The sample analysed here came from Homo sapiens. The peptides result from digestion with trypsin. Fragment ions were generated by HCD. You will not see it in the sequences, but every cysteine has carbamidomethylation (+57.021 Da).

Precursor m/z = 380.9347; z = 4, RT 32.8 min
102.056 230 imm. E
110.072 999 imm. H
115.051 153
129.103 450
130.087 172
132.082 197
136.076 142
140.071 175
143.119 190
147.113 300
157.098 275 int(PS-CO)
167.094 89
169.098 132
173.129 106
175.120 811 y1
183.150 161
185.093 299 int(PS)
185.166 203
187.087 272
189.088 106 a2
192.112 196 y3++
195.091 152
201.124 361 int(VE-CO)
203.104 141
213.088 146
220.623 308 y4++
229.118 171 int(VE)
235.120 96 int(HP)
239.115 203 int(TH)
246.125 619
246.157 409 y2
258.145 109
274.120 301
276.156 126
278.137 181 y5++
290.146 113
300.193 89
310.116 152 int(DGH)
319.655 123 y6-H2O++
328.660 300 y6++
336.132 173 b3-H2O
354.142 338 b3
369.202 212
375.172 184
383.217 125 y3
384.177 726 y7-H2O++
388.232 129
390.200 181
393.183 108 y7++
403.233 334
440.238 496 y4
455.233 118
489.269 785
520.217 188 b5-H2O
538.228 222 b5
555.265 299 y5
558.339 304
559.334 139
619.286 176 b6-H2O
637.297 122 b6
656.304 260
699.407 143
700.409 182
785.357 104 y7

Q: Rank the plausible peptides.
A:
1. DTHPSVVETDGHAR | 99%

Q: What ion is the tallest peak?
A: The peak at m/z 110.072 is assigned to imm. H, which represents the immonium ion of histidine.

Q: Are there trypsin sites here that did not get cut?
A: It has none.

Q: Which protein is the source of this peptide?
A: Rho guanine nucleotide exchange factor 5 (ARHGEF5, Q12774), residues 734 to 747.